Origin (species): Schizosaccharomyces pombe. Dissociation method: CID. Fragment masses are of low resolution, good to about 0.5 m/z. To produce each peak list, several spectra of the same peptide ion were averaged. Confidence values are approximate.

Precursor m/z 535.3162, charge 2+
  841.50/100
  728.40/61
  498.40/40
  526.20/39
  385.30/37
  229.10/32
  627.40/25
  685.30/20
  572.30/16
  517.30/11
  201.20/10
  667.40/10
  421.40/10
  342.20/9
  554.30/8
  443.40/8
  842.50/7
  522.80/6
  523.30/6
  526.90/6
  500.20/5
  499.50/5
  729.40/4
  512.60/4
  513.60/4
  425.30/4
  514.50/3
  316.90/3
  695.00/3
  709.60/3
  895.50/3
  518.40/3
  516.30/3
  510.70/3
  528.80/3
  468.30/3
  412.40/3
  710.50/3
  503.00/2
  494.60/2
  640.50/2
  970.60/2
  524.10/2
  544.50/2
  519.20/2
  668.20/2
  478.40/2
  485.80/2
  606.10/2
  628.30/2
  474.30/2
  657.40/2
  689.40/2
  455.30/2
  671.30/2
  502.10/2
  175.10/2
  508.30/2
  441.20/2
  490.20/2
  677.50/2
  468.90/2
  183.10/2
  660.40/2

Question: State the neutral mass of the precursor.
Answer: Subtract 1.00728 from the m/z and multiply the result by 2: 1068.618 Da.

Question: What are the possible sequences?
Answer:
* VEITELPIR - 0.99

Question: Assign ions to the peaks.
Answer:
175.10 y1+
201.20 a2+
229.10 b2+
342.20 b3+
385.30 y3+
421.40 y7++
425.30 b4-H2O+
443.40 b4+
485.80 y8++
498.40 y4+
499.50 y4+ M+1
526.20 parent-H2O++
554.30 b5-H2O+
572.30 b5+
627.40 y5+
628.30 y5+ M+1
667.40 b6-H2O+
685.30 b6+
728.40 y6+
729.40 y6+ M+1
841.50 y7+
842.50 y7+ M+1
895.50 b8+
970.60 y8+

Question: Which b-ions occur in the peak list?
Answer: b2, b3, b4, b5, b6 and b8.

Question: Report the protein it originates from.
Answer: DNA topoisomerase 2 (top2, P08096), residues 951 to 959.

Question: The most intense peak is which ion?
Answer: At m/z 841.50: y7+, corresponding to the last 7 residues (ITELPIR), charge 1+.

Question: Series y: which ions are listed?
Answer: y1, y3, y4, y5, y6, y7 and y8.